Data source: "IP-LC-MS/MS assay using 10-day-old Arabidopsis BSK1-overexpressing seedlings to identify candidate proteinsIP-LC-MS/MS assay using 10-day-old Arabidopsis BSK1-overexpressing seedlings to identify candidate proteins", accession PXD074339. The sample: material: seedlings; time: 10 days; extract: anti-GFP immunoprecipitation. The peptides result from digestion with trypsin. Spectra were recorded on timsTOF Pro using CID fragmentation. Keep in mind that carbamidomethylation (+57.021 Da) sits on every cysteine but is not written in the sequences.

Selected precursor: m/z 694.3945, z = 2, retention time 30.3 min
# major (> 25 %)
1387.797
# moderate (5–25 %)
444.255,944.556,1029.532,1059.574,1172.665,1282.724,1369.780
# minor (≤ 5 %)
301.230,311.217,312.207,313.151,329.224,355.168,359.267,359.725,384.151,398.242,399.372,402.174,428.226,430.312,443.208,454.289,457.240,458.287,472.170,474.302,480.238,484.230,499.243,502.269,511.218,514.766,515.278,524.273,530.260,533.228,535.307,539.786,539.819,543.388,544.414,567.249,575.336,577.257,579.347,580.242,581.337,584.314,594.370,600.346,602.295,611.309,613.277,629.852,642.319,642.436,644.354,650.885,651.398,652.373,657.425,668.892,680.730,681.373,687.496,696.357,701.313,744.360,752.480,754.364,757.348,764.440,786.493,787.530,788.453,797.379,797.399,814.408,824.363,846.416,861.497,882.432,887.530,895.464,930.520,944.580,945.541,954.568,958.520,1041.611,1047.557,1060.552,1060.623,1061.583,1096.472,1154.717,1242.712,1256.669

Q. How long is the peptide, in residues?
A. Number of residues: 13.

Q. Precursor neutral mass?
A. 1386.774 Da, calculated as (m/z − 1.00728) × 2.

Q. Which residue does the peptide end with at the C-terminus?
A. K, that is, lysine.

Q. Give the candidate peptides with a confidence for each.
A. SKLDGTENIALVK (very high, 99%)

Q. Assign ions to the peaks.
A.
ion	m/z
a3	301.230
b3-H2O	311.217
b3	329.224
y3	359.267
y4	430.312
y8^2	444.255
b10^2	515.278
y5	543.388
b6-H2O	584.314
y12^2	650.885
y6	657.425
y7	786.493
y8	887.530
y9	944.556
b10	1029.532
y10	1059.574
y11	1172.665
y12-H2O	1282.724
p	1387.797

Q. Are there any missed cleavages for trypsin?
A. 1, C-terminal to K2.